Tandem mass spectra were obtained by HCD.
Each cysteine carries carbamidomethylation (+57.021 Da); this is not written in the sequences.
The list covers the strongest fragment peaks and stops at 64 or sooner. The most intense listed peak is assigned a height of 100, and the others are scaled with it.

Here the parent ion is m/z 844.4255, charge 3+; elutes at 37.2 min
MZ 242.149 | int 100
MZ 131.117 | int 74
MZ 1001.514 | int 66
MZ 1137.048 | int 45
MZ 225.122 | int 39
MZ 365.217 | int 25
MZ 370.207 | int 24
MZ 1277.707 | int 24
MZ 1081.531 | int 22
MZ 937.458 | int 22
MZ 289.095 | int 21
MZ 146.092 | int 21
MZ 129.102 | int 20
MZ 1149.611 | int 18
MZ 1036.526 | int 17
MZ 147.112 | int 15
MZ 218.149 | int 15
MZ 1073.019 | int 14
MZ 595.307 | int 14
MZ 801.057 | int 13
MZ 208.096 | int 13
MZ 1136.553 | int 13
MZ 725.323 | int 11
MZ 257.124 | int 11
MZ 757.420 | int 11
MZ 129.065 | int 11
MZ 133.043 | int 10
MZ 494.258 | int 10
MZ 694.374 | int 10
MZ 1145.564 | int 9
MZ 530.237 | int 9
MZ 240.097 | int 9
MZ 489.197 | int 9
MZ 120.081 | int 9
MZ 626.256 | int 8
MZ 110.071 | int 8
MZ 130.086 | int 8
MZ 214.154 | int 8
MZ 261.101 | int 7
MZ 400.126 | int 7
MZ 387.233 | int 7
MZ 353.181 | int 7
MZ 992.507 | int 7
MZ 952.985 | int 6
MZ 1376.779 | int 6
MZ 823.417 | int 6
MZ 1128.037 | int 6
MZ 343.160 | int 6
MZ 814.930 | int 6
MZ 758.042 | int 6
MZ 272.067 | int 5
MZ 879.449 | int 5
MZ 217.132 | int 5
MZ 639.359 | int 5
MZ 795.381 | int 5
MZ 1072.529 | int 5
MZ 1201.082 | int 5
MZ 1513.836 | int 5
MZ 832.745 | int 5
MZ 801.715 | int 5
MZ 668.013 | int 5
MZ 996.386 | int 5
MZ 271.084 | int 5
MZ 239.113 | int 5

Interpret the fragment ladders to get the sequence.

At charge 3+, a precursor m/z of 844.4255 gives a neutral mass of 2530.255 Da.

Beginning at water plus a proton (19.018), read the y ions from the C-terminus:
y1 147.112: +128.094 = K
y2 218.149: +71.037 = A
y3 365.217: +147.068 = F
y4 494.258: +129.041 = E
y5 595.307: +101.049 = T
y6 694.374: +99.067 = V
y7 823.417: +129.043 = E
y8 937.458: +114.041 = N
y9 1036.526: +99.068 = V
y10 1149.611: +113.085 = L/I
y11 1277.707: +128.096 = K
y12 1376.779: +99.072 = V
y13 1513.836: +137.057 = H
Taking the last y ion from MH+ leaves 1017.43 = a gap that this step does not resolve

b ions read from the N-terminal end; the starting point is a proton (1.007):
b2 242.149: +241.142 = perhaps L/I + Q (order unknown)
b3 370.207: +128.058 = Q
b4 530.237: +160.030 = C(+57.02)

Between the cleavages of b 530.237 and y 1513.836, by the precursor mass: 488.20 = a gap that this step does not resolve

What the steps support is (241.142 Da)QC(488.20 Da)HVKLVNEVTEFAK; they leave the rest open. I and L are not distinguished.

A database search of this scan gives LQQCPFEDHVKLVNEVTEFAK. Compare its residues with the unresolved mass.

241.142 = LQ (calculated 241.143)
488.20 = PFED (calculated 488.191)
The whole peptide comes to 2530.253 Da, against 2530.255 measured.

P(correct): 0.99
Labelled peaks: 110.071 imm(H), 120.081 imm(F), 129.102 y1-H2O, 130.086 y1-NH3, 133.043 imm(C(cam)), 147.112 y1, 214.154 a2, 218.149 y2, 225.122 b2-NH3, 242.149 b2, 257.124 QQ internal, 261.101 QC-CO internal, 289.095 QC internal, 343.160 VNE internal, 353.181 b3-NH3, 365.217 y3, 370.207 b3, 489.197 PFED internal, 494.258 y4, 530.237 b4, 595.307 y5, 626.256 PFEDH internal, 639.359 y11++, 694.374 y6, 725.323 PFEDHV internal, 757.420 y13++, 814.930 y14++, 823.417 y7, 879.449 y15++, 937.458 y8, 952.985 y16++, 992.507 y17-H2O++, 1001.514 y17++, 1036.526 y9, 1072.529 y18-H2O++, 1073.019 y18-NH3++, 1081.531 y18++, 1136.553 y19-H2O++, 1137.048 y19-NH3++, 1145.564 y19++, 1149.611 y10, 1201.082 y20-NH3++, 1277.707 y11, 1376.779 y12, 1513.836 y13